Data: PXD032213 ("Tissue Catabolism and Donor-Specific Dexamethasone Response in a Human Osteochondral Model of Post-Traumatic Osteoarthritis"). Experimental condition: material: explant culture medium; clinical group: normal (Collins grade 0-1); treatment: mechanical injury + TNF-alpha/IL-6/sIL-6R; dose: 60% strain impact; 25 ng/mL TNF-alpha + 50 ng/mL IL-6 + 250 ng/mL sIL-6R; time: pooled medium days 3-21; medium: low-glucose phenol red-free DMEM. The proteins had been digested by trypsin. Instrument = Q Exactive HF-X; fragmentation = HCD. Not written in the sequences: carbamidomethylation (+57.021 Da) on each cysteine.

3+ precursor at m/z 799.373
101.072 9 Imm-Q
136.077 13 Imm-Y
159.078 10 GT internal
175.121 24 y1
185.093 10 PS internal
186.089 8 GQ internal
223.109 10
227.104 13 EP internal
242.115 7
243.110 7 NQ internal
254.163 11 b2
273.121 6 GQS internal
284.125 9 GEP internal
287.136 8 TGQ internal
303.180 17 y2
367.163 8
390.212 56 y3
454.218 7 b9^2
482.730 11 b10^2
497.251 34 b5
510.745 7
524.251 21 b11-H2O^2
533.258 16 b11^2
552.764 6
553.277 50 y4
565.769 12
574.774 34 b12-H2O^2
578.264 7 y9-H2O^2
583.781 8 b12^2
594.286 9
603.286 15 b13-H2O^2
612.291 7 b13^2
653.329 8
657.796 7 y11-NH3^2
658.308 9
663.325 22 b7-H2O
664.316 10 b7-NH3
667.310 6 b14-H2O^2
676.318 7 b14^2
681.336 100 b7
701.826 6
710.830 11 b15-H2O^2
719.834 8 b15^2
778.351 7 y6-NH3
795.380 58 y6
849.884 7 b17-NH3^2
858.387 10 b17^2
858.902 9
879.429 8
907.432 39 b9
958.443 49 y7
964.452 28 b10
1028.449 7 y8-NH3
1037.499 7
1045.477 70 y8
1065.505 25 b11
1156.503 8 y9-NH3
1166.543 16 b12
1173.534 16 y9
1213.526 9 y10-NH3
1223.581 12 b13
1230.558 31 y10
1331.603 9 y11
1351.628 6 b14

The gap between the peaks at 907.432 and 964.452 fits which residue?
It works out to 57.020, which fits glycine (G) (residue mass 57.021).

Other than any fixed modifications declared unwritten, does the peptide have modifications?
Negative.

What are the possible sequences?
RPGGEPSPEGTTGQSYNQYSQR (confidence 0.99)

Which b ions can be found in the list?
b2, b5, b7, b9, b10, b11, b12, b13, b14, b15 and b17.

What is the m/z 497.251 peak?
m/z 497.251 is due to b5, that is, the first 5 residues (RPGGE), charge 1+.

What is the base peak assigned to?
You are looking at b7 at m/z 681.336, which corresponds to the first 7 residues (RPGGEPS), charge 1+.